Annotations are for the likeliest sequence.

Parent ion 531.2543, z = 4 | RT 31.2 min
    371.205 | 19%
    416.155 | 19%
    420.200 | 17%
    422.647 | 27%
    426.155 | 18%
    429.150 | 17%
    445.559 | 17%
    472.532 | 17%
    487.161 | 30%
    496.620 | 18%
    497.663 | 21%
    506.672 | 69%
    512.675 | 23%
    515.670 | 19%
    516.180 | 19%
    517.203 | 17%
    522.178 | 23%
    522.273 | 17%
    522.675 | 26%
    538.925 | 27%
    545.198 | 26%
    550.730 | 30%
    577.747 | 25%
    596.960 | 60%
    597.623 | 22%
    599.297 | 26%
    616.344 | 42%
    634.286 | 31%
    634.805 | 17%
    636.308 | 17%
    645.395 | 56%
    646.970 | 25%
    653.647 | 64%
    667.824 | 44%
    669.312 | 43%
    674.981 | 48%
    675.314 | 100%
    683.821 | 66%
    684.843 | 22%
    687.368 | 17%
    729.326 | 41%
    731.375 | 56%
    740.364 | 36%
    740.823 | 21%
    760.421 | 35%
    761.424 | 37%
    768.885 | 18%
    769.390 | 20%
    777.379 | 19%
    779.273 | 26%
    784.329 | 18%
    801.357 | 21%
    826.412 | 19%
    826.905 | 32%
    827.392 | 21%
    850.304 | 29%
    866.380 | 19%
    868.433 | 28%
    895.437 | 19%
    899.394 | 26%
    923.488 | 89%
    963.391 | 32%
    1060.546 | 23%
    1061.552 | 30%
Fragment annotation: {"y14+++": 596.960, "y5": 645.395, "y16+++": 674.981, "y16+++ M+1": 675.314, "y11++": 687.368, "y6": 760.421, "y12++": 768.885, "y12++ M+1": 769.390, "y13++": 826.412, "y7": 923.488, "y8": 1060.546, "y8 M+1": 1061.552}
Assignment: VSM[Oxidation]HDYEALHYDKEQLK (confidence 0.99)
Modifications: oxidation on M3 | Mass error: +2.1 ppm | Intensity explained: 26% | Bond coverage: 9 of 16 | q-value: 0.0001 | Protein match: Diacylglycerol kinase zeta (DGKZ, Q13574) | Residues the ladder does not order: S2-M3, E7-L9, K13-K17

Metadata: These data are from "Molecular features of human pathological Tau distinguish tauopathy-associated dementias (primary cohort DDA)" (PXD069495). Organism(s): Homo sapiens. Sample conditions: material: cerebral cortex; clinical group: chronic traumatic encephalopathy; extract: sarkosyl-insoluble fraction. The digestion used trypsin. These spectra were measured on timsTOF Pro.